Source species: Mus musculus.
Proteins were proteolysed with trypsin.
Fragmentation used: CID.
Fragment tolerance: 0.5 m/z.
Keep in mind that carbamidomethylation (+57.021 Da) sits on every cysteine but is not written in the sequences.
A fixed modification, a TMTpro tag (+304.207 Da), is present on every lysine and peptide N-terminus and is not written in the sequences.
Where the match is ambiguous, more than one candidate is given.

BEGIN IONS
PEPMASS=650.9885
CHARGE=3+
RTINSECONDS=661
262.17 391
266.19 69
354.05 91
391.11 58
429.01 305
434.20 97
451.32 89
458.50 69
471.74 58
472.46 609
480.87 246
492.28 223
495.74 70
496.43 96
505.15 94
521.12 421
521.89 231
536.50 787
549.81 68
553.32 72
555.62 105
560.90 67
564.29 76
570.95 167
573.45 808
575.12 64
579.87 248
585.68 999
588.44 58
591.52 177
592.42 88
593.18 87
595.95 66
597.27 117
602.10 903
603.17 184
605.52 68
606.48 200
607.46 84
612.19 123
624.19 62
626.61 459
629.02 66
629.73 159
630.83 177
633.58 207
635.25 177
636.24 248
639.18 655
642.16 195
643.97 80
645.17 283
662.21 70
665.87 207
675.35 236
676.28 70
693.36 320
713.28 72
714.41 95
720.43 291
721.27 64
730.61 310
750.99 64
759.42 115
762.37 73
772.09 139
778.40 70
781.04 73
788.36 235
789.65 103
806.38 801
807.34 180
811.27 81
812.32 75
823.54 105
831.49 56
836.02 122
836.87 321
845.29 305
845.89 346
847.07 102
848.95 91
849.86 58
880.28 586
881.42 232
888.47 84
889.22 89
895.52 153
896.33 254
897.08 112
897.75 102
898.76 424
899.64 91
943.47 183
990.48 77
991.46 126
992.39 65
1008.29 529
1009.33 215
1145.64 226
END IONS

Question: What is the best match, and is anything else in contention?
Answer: EASTIHQCVETESR
Match confidence: 0.99

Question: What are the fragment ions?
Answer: y2 = 262.17; y3 = 391.11; b1 = 434.20; b6++ = 472.46; y4 = 492.28; y8-H2O++ = 495.74; b2 or y8++ = 505.15; b7++ = 536.50; y9++ = 573.45; y10++ = 629.73; parent-H2O+++ = 645.17; b9++ = 665.87; b4-H2O = 675.35; b4-H2O isotope = 676.28; b4 = 693.36; y6 = 720.43; y6 isotope = 721.27; b10++ = 730.61; y13++ = 759.42; a5 = 778.40; b11++ = 781.04; b5-H2O = 788.36; b5 = 806.38; b5 isotope = 807.34; b12++ = 845.89; y7 = 880.28; y7 isotope = 881.42; b13++ = 889.22; b6 = 943.47; y8-H2O = 990.48; y8 = 1008.29; y8 isotope = 1009.33; y9 = 1145.64

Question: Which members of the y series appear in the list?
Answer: y2, y3, y4, y6, y7, y8, y9, y10 and y13.

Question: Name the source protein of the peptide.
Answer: Acyl-coenzyme A synthetase ACSM2, mitochondrial (Acsm2, Q8K0L3), residues 200 to 213.

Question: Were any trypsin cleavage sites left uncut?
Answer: No missed cleavages.